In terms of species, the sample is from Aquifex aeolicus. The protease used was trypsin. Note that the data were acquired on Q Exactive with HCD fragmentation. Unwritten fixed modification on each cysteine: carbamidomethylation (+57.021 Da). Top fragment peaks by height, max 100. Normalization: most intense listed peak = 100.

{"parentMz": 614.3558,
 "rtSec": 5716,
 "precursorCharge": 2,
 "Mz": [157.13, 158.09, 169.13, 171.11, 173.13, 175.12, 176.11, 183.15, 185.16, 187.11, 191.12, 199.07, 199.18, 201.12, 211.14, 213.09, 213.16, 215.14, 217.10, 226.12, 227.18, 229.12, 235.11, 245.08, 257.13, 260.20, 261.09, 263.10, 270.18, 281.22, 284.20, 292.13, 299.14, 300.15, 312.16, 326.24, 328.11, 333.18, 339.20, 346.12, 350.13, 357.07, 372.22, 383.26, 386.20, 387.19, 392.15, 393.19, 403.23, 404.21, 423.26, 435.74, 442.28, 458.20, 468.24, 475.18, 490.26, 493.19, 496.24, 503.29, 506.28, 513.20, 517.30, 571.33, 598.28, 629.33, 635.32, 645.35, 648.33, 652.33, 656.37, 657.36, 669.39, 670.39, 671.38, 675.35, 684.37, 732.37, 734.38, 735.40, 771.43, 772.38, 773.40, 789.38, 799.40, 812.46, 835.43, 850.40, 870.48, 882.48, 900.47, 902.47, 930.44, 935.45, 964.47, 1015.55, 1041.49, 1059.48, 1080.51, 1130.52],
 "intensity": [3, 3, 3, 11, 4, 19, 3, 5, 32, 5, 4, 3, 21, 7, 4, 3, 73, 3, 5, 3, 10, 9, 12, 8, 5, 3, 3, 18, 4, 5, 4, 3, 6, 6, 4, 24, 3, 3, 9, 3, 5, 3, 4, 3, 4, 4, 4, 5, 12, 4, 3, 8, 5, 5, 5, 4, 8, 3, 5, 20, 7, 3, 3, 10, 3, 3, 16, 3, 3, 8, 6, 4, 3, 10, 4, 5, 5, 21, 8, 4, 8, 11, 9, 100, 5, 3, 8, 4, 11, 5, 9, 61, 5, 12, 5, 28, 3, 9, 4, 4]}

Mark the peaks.
175.12: y1, 503.29: y5, 675.35: y7, 732.37: y8, 789.38: y9, 902.47: y10, 1015.55: y11, 213.16: b2, 326.24: b3, 158.09: y1-NH3, 372.22: y3-NH3, 185.16: a2, 171.11: internal IG, 199.18: internal LI-CO, 215.14: internal TL, 227.18: internal LI, 284.20: internal IIG

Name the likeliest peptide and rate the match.
VLIIGGGDGGTLR
Probability: 99%

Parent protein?
Polyamine aminopropyltransferase 1 (speE1, O66473), residues 81 to 93.